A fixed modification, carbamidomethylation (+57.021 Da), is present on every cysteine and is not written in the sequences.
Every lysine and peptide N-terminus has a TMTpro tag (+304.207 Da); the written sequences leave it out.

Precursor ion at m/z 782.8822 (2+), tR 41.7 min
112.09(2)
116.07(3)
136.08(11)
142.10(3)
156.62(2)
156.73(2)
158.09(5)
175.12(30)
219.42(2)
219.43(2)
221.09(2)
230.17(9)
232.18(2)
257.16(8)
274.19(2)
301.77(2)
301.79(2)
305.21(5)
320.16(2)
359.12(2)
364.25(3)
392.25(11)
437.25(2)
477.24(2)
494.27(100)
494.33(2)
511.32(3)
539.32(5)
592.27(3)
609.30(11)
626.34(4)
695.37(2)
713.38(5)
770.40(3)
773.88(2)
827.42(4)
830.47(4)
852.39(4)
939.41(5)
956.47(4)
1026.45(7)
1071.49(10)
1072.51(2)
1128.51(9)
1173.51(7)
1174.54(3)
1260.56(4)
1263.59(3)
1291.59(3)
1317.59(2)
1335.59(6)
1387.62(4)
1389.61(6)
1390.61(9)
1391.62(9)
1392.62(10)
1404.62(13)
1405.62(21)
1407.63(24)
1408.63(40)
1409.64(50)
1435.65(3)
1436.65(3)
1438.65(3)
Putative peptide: SFSSGGEDGYVR, near certain, 99%
Modifications: only the fixed ones | Chemical formula: C61[13C]7H102N16[15N]2O24 | Theoretical neutral mass: 1563.7490 Da | Precursor error: +0.5 ppm | Intensity explained: 52% | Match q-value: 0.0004
Peak assignments:
m/z 494.27: y4
m/z 175.12: y1
m/z 136.08: Y immonium
m/z 609.30: y5
m/z 392.25: b1
m/z 1071.49: b8
m/z 1128.51: b9
m/z 257.16: y2-NH3
m/z 1173.51: y11
m/z 1026.45: y10
m/z 305.21: tag ion
m/z 713.38: b4
m/z 939.41: y9
m/z 539.32: b2
m/z 158.09: y1-NH3
m/z 626.34: b3
m/z 827.42: b6
m/z 956.47: b7
m/z 852.39: y8
m/z 364.25: a1
m/z 592.27: y5-NH3
m/z 770.40: b5
m/z 511.32: a2
m/z 320.16: internal GYV
m/z 274.19: y2
m/z 477.24: y4-NH3
m/z 221.09: internal GY
m/z 773.88: precursor-H2O(2+)
m/z 437.25: y3
m/z 112.09: R-NH3 immonium
m/z 695.37: b4-H2O
m/z 359.12: internal GGED

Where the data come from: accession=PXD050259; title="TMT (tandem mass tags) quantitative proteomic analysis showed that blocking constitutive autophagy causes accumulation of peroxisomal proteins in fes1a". Sample source (organism): Arabidopsis thaliana. Sample conditions: material: seedlings; medium: MS solid medium. Proteolytic enzyme: trypsin. Spectra from Q Exactive HF, fragmentation method HCD.